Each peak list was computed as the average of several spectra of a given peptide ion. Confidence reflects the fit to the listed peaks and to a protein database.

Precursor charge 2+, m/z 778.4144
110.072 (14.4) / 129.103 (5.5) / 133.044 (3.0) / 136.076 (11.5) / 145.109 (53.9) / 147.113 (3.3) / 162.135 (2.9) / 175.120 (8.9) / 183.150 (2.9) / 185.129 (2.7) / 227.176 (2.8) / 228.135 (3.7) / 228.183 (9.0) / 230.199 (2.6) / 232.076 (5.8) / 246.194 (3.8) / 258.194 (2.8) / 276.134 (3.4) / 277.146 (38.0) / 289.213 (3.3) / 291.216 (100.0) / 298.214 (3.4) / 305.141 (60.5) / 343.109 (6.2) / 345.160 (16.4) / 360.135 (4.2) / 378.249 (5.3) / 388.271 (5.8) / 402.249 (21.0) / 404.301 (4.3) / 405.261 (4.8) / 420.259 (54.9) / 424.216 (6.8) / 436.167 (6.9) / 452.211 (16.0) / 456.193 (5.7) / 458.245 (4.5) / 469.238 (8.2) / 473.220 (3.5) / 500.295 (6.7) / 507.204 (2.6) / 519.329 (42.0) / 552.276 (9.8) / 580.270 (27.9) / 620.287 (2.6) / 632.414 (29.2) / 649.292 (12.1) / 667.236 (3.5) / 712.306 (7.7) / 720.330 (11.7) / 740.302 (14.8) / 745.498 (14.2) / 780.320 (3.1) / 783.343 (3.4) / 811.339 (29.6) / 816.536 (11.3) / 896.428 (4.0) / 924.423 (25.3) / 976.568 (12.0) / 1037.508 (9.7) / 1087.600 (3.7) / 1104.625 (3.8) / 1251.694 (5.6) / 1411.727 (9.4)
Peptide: [+144.1021]-C[+57.0215]FQC[+57.0215]ALLVEK[+144.1021] [99%]
Chemical formula: C63[13C]6H114N16[15N]2O18S2 | Source protein: Serine-repeat antigen protein 5 (SERA5, Q9TY95) | Order taken from the database: none
Peak labels: Imm-C(cam) at 133.044 | intact tag at 145.109 | int AL at 185.129 | int LL at 227.176 | int C[+57.0215]A at 232.076 | int FQ at 276.134 | a1 at 277.146 | y1 at 291.216 | int ALL at 298.214 | b1 at 305.141 | int C[+57.0215]AL at 345.160 | int QC[+57.0215]A at 360.135 | y2-H2O at 402.249 | y2 at 420.259 | a2 at 424.216 | int FQC[+57.0215] at 436.167 | b2 at 452.211 | int C[+57.0215]ALL at 458.245 | int QC[+57.0215]AL at 473.220 | int FQC[+57.0215]A at 507.204 | y3 at 519.329 | a3 at 552.276 | b3 at 580.270 | y4 at 632.414 | a4 at 712.306 | b4 at 740.302 | y5 at 745.498 | a5 at 783.343 | b5 at 811.339 | y6 at 816.536 | a6 at 896.428 | b6 at 924.423 | y7 at 976.568 | b7 at 1037.508 | y8-NH3 at 1087.600 | y8 at 1104.625 | y9 at 1251.694

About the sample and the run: The biological material was derived from Plasmodium falciparum. Note that fragmentation was by HCD.